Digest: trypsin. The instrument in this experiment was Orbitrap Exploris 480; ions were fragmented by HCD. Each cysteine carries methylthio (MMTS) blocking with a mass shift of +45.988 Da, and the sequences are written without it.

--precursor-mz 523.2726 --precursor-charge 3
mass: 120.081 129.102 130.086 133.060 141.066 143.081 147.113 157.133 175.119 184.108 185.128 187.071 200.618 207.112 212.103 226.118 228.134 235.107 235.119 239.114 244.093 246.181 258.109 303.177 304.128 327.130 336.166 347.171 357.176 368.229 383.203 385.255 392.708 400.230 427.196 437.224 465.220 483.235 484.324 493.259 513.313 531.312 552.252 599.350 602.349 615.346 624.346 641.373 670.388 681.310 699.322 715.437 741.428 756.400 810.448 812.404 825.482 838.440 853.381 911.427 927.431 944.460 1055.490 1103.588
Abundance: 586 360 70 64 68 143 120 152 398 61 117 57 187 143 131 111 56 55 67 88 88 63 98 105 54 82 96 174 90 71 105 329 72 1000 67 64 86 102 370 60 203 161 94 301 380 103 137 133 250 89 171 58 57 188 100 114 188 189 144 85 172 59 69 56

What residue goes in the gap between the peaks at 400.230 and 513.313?
A difference of 113.083 is observed; it matches leucine or isoleucine (L/I), residue mass 113.084.

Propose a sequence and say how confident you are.
AANAHSFIDQLPQR 0.90

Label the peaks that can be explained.
  120.081 F immonium
  143.081 b2+
  175.119 y1+
  200.618 y3++
  207.112 internal-SF-CO
  226.118 internal-PQ
  235.107 internal-SF
  239.114 b3-H2O+
  244.093 internal-DQ
  303.177 y2+
  357.176 internal-IDQ
  383.203 y3-NH3+
  400.230 y3+
  437.224 a5+
  465.220 b5+
  513.313 y4+
  552.252 b6+
  624.346 y5-NH3+
  641.373 y5+
  681.310 b7-H2O+
  699.322 b7+
  756.400 y6+
  812.404 b8+
  927.431 b9+
  1055.490 b10+
  1103.588 y9+